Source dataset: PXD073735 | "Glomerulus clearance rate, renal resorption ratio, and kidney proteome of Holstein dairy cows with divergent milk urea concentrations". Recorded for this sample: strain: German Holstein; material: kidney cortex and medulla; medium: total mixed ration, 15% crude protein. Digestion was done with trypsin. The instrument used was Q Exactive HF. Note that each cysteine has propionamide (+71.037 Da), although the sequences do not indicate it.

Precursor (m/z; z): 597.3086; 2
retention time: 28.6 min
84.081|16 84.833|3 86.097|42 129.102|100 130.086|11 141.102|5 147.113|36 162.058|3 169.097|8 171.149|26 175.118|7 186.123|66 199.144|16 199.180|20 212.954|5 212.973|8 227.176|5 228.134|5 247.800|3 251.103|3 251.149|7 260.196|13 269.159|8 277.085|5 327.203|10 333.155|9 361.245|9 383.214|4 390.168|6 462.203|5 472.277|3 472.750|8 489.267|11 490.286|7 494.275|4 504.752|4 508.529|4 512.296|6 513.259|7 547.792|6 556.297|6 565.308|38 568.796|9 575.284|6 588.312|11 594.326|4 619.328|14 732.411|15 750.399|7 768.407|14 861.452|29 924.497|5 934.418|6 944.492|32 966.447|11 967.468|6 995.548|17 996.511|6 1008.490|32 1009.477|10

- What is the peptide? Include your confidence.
  GKM(+15.99)ELEETIK
Probability: 0.99

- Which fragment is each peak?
  84.081 → immonium K-NH3
86.097 → immonium L/I
129.102 → y1-H2O
130.086 → y1-NH3
147.113 → y1
169.097 → b2-NH3
186.123 → b2
260.196 → y2
269.159 → b3-CH4SO
277.085 → internal M(+15.99)E
333.155 → b3
361.245 → y3
390.168 → internal M(+15.99)EL
462.203 → b4
472.277 → y4-H2O
472.750 → y8-CH4SO^2
490.286 → y4
504.752 → y8^2
565.308 → p-CH4SO^2
568.796 → y9^2
575.284 → b5
619.328 → y5
732.411 → y6
861.452 → y7
934.418 → b8
944.492 → y8-CH4SO
1008.490 → y8